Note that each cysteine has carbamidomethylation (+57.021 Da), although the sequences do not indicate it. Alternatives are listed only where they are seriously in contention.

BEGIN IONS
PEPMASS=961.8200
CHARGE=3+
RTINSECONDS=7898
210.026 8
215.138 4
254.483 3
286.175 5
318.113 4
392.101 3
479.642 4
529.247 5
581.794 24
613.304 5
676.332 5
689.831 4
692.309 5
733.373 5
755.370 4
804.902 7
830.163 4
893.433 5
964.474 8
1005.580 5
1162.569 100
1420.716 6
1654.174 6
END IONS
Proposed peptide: IDYHYKFDGLVLSGLPTASSELSQSR, probability 90%
Modifications: none
Calculated monoisotopic mass: 2882.4450 Da
Precursor error: -2.4 ppm
Intensity explained: 69%
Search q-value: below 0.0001
From protein: Vitellogenin-1 (vit-1, P55155)
Residues: 28-53
Species: Caenorhabditis elegans
Annotation: b(4) 529.247; y(11)²⁺ 581.794; b(11)²⁺ 676.332; b(5) 692.309; b(14)²⁺ 804.902; y(8) 893.433; y(9) 964.474; y(11) 1162.569

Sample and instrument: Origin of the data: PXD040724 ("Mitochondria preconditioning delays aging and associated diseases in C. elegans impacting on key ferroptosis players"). Organism: Caenorhabditis elegans. Digestion protease: trypsin. The data come from Q Exactive.